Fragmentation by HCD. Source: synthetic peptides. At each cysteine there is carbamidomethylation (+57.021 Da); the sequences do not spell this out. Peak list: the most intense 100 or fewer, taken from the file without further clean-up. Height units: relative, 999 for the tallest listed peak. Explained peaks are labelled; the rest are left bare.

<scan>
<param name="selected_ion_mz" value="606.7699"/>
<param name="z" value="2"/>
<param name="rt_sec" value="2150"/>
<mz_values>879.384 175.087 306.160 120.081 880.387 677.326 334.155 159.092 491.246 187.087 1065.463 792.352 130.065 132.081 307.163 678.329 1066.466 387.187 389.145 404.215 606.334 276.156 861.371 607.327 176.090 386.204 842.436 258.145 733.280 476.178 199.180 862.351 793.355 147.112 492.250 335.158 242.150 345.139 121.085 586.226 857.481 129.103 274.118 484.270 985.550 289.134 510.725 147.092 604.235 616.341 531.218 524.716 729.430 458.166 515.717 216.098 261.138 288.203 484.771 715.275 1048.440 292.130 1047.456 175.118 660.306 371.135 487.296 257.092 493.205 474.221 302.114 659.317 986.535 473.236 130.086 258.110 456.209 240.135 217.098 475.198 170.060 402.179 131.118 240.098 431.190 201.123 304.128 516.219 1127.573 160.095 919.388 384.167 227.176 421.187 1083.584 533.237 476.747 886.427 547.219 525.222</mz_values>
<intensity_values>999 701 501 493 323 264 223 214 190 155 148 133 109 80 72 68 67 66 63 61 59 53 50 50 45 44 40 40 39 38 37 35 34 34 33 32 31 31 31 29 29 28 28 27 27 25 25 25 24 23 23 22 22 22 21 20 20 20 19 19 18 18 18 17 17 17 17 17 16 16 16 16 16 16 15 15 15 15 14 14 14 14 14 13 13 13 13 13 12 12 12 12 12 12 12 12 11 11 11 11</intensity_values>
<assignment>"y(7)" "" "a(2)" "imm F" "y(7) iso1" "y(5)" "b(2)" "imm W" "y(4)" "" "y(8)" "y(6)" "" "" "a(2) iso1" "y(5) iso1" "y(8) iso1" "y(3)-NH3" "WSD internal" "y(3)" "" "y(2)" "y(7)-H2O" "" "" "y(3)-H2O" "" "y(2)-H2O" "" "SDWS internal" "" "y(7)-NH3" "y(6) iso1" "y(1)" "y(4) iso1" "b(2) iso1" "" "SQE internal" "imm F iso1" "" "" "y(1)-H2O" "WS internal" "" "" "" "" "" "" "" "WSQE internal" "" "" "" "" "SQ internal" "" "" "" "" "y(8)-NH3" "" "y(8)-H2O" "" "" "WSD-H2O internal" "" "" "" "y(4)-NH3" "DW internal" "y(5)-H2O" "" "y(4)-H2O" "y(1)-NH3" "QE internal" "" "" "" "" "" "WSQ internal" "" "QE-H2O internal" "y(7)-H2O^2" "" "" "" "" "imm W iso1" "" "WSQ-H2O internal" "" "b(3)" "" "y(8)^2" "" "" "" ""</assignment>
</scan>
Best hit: FWSDWSQEK
Estimated confidence: very strong
Chemical formula: C57H73N13O17 | Calculated mass: 1211.5247 Da | Precursor error: +0.4 ppm | Matched intensity: 69%